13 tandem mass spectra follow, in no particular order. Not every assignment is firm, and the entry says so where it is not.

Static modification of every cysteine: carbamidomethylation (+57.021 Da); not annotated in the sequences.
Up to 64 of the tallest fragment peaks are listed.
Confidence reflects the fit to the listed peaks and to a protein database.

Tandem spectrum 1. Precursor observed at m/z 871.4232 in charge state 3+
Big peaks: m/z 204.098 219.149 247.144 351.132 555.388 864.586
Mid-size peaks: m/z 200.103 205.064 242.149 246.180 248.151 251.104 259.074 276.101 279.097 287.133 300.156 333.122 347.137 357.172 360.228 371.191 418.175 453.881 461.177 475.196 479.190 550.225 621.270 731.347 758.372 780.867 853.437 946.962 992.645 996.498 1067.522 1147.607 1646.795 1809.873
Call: FVLGEGIEKKEEDFAAEVAAQM[+15.9949]GQ 90%
Chemical formula: C114H178N28O40S
Peak identities: 200.103 int. AQ, 204.098 y2, 205.064 int. M[+15.9949]G, 219.149 a2, 242.149 int. VAA, 247.144 b2, 276.101 int. QM[+15.9949], 287.133 y3-64, 300.156 int. LGE, 333.122 y3-18, 347.137 int. AQM[+15.9949], 351.132 y3, 357.172 int. LGEG, 360.228 b3, 371.191 int. AAEV, 418.175 int. AAQM[+15.9949], 461.177 y4-18, 479.190 y4, 550.225 y5, 621.270 y6, 946.962 b17^2, 996.498 b18^2, 1067.522 b20^2

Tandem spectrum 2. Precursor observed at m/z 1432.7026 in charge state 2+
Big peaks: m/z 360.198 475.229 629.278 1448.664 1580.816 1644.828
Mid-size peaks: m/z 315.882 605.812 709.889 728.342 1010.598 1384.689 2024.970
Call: VIEDDGVISEYPVSLNQSVM[+15.9949]VVDGQR 60%
Peak identities: 360.198 y3, 475.229 y4, 629.278 b6, 728.342 b7, 1644.828 y15

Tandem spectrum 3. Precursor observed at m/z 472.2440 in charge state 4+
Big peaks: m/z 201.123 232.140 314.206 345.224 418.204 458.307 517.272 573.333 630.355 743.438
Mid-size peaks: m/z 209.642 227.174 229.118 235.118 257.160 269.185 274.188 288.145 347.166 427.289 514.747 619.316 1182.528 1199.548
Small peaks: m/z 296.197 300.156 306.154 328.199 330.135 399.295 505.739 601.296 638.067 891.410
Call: unidentified

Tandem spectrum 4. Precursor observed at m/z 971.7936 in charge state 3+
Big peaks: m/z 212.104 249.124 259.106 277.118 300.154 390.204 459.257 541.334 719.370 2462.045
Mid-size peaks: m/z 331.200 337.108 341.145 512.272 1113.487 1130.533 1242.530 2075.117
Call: EFIEGLGCSELYQKEFYTPYPNTK 60%
Peak identities: 212.104 int. PN, 249.124 a2, 259.106 b2-18, 277.118 b2, 300.154 int. IEG, 390.204 b3, 459.257 y4, 719.370 y6, 1130.533 y9

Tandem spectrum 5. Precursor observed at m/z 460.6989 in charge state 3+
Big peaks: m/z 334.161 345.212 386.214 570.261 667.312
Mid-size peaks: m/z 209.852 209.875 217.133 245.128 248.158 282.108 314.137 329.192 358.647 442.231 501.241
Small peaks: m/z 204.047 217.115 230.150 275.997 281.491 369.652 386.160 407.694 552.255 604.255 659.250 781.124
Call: no reliable match

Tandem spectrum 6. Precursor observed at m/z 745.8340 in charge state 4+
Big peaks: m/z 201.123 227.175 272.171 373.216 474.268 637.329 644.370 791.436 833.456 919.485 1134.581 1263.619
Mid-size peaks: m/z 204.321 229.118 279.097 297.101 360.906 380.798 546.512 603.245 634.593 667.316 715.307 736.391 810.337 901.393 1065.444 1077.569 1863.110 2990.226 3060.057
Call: not identified

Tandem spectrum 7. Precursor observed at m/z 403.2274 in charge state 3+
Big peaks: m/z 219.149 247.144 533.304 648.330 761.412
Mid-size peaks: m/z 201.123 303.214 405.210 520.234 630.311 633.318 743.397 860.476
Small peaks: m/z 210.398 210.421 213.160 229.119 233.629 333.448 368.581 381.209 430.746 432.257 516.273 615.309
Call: AIYVISDNGKK 85%
Chemical formula: C54H90N14O17
Peak identities: 381.209 y7^2, 430.746 y8^2, 630.311 y6-18, 648.330 y6, 743.397 y7-18, 761.412 y7, 860.476 y8

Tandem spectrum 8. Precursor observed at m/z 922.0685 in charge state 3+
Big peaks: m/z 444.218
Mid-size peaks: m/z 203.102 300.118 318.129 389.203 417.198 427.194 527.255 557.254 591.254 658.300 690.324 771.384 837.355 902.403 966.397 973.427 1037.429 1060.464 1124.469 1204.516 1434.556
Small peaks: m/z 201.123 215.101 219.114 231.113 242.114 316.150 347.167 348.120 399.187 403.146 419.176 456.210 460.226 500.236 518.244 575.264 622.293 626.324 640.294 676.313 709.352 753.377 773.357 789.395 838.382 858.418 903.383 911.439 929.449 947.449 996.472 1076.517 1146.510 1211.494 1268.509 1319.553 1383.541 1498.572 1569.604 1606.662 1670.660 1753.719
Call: TTDVTGTISAFTADDGSSAEM[+15.9949]VM[+15.9949]PGDR 99%
Chemical formula: C111H178N30O48S2
Peak identities: 201.123 int. VT, 203.102 b2, 215.101 int. DV, 219.114 int. AF, 300.118 b3-18, 316.150 int. TDV, 318.129 b3, 347.167 y3, 348.120 int. AEM[+15.9949], 389.203 a4, 399.187 b4-18, 403.146 int. TADD, 417.198 b4, 419.176 y7^2, 427.194 y4-17, 444.218 y4, 500.236 b5-18, 518.244 b5, 527.255 y5-64, 557.254 b6-18, 575.264 b6, 591.254 y5, 626.324 y6-64, 658.300 b7-18, 676.313 b7, 690.324 y6, 771.384 b8-18, 773.357 y7-64, 789.395 b8, 837.355 y7, 858.418 b9-18, 902.403 y8-64, 929.449 b10-18, 966.397 y8, 1037.429 y9, 1060.464 y10-64, 1076.517 b11-18, 1124.469 y10, 1204.516 y12-64, 1211.494 y11, 1268.509 y12, 1319.553 y13-64, 1383.541 y13, 1498.572 y14, 1569.604 y15, 1606.662 y16-64, 1670.660 y16, 1753.719 y17-64

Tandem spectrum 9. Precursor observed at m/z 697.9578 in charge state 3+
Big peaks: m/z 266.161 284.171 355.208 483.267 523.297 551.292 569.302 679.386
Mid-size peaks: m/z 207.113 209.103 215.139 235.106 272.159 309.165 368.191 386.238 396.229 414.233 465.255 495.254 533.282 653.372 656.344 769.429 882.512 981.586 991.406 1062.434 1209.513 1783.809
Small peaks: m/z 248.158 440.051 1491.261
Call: no confident match

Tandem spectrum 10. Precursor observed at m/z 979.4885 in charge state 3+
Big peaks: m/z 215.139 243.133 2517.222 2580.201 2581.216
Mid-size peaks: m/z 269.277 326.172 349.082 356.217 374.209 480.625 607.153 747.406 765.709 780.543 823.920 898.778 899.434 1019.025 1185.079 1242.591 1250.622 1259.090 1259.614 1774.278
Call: unidentified

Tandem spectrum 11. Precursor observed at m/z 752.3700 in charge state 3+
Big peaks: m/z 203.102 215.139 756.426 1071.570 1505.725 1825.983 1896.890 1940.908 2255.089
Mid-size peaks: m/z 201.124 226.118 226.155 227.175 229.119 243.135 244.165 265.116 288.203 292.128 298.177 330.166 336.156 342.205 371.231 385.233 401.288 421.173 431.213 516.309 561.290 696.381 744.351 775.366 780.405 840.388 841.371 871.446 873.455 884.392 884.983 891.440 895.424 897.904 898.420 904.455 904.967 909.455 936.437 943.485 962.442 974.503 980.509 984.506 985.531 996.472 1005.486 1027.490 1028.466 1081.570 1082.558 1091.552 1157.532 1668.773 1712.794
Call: not identified

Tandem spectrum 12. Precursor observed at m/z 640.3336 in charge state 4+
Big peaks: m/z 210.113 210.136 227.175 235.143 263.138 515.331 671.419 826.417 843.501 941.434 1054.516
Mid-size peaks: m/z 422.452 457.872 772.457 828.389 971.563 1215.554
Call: IESHNHPSAIEPFQGAATGVGGILR 90%
Chemical formula: C112H176N34O35
Peak identities: 515.331 y5, 671.419 y7, 772.457 y8, 843.501 y9, 971.563 y11, 1215.554 b11

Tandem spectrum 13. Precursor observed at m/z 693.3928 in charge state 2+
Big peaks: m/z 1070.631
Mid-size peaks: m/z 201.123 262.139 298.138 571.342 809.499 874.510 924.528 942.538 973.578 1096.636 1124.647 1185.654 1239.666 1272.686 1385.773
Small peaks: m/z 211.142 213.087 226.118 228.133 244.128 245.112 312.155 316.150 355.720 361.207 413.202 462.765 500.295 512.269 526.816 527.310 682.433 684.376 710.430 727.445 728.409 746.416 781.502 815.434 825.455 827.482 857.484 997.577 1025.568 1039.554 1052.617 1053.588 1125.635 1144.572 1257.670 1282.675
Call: unidentified

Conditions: Species in the dataset: Synechococcus sp. and Picosynechococcus sp. PCC 7002. APEX2 proximity labelling was used to map the thylakoid lumen proteome of the cyanobacterium Synechococcus sp. PCC 7002. Biotinylated proteins from cells expressing lumen-targeted PsbU-APEX2 were compared with those from cells expressing cytoplasmic GFP-APEX2 (two independent samples each) by label-free proteomics. In vivo biotin-phenol/H2O2 labelling, bead-beating lysis in RIPA buffer, streptavidin bead enrichment, on-bead trypsin digestion, STAGE-tip desalting; nanoLC on BEH C18 with a 160 min gradient, Q Exactive HF-X top-12 DDA; MaxQuant LFQ. Proteins were subjected to digestion with trypsin. Tandem mass spectra were obtained on Q Exactive HF-X. Multiply charged fragments may be listed at their singly charged m/z, since the data were charge-deconvoluted.